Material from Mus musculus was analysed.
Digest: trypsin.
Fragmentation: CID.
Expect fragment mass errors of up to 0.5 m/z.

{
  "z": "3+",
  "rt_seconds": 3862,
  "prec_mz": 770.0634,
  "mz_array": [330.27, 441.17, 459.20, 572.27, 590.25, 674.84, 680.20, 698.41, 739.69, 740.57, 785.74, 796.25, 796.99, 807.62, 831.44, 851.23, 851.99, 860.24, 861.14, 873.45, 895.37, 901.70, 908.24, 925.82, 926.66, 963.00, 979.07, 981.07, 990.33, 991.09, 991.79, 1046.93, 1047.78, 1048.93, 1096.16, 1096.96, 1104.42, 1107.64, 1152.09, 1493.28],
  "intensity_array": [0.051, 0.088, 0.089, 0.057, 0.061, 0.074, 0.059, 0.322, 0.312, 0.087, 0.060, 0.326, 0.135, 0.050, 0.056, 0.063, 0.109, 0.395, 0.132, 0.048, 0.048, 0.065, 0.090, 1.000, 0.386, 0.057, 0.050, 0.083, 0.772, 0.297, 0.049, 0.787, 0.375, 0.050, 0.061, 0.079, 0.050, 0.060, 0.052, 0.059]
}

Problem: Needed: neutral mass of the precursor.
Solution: Subtract 1.00728 from the m/z and multiply the result by 3: 2307.168 Da.

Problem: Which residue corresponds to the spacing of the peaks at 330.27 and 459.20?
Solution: The observed gap, 128.93, agrees with the residue mass of glutamate (E), 129.04.

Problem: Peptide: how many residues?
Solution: It contains 19 residues.

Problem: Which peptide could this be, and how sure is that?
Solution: TDLEMQIEQLNEELAYLKK [0.99]

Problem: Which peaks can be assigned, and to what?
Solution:
330.27,b_3
441.17,b_4-H2O
459.20,b_4
572.27,b_5-H2O
590.25,b_5
674.84,y_11++
698.41,y_17+++
739.69,y_12++
796.25,y_13++
831.44,b_7
860.24,y_14++
925.82,y_15++
981.07,y_16-H2O++
990.33,y_16++
1046.93,y_17++
1104.42,y_18++
1107.64,y_9

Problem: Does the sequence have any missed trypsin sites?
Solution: Count: 1. Location: after K18.

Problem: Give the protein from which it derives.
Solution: Keratin, type I cytoskeletal 15 (Krt15, Q61414), residues 217 to 235.